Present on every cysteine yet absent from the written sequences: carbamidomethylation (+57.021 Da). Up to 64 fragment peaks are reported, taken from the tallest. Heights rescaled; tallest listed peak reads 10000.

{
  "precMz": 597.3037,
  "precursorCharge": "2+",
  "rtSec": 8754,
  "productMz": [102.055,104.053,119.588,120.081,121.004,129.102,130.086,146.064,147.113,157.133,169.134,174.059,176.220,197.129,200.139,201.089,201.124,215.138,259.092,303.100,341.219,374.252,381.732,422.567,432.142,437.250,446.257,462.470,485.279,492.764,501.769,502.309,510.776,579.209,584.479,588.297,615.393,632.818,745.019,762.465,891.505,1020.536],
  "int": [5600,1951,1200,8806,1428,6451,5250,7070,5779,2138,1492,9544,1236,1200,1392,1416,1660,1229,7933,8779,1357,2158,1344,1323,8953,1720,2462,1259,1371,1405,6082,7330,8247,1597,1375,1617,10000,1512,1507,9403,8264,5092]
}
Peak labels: 147.113 = y1 +K, 374.252 = y3 +RA, 502.309 = y4 +Q, 615.393 = y5 +L, 762.465 = y6 +F, 381.732 = y6^2, 891.505 = y7 +E, 446.257 = y7^2, 1020.536 = y8 +E, 510.776 = y8^2, 174.059 = b1 +[Acetyl]-M, 303.100 = b2 +E, 432.142 = b3 +E, 579.209 = b4 +F, 129.102 = y1-18, 130.086 = y1-17, 200.139 = y2-18, 201.124 = y2-17, 485.279 = y4-17, 437.250 = y7-18^2, 501.769 = y8-18^2, 146.064 = a1, 588.297 = parent-18^2, 259.092 = int(EE), 102.055 = immonium E, 104.053 = immonium M, 120.081 = immonium F
Proposed sequence: [Acetyl]-MEEFLQRAK (confidence 0.99)
Mods: acetylation on the N-terminus; Elemental formula: C52H84N14O16S; Precursor mass error: +1.5 ppm; Share of listed intensity explained: 87%; Source protein: Protein prune homolog 2 (PRUNE2, Q8WUY3); Residues: 1-9; Organism: Homo sapiens; Neutral mass: 1192.593 Da

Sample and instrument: Organism: Homo sapiens. Sample conditions: material: colorectal tissue, microdissected cells (FFPE); clinical group: adenoma. Cleaved with trypsin. Fragmented using HCD.